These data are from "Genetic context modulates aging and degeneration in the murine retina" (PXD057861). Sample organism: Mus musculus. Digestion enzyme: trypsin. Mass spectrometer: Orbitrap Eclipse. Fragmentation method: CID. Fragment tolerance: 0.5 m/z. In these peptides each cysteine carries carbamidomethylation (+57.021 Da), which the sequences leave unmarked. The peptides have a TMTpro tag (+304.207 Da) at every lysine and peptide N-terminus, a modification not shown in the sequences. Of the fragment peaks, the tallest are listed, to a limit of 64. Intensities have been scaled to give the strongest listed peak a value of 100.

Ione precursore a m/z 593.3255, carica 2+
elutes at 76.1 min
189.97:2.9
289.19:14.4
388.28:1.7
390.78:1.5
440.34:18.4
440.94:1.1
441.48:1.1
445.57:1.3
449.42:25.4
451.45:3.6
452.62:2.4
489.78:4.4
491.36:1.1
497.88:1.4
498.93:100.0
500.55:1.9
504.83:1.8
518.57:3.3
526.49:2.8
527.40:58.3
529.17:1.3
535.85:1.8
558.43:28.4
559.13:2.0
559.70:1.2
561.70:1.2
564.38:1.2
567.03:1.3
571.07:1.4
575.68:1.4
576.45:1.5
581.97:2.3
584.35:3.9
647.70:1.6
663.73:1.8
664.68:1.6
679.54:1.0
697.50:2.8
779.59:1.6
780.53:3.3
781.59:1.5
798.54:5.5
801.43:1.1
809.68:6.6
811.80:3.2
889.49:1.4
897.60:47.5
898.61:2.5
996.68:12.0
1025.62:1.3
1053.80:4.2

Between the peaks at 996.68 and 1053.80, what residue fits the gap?
The observed gap, 57.12, agrees with the residue mass of glycine (G), 57.02.

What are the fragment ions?
289.19  y3+ +VGN
697.50  b4+
798.54  b5+ +T
897.60  b6+ +V
996.68  b7+ +V
1053.80  b8+ +G
780.53  b5-H2O+
584.35  prec-H2O++
781.59  b5-H2O+ 13C
898.61  b6+ 13C

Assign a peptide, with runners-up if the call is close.
FSSATVVGN - 98%

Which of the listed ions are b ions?
b4, b5, b6, b7 and b8.

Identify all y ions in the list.
y3.

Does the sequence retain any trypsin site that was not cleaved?
It has none.

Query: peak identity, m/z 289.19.
Ion: y3+. m/z: 289.19. Corresponds to the last 3 residues (VGN), charge 1+.